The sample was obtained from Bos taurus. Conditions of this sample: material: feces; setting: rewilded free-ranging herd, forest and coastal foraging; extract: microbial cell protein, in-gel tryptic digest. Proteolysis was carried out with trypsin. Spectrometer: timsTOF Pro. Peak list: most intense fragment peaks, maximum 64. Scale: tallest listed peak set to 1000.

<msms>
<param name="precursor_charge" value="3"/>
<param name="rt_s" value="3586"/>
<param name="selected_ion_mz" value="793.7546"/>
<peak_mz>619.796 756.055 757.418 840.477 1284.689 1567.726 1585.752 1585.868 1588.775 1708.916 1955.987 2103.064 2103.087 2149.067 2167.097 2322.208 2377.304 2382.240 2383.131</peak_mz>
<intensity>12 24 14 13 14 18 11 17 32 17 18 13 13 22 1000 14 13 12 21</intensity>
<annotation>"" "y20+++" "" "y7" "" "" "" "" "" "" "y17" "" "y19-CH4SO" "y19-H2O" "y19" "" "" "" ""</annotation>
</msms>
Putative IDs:
- LVPNM[+15.9949]TPEVVSEQVTSYLTKK: 0.60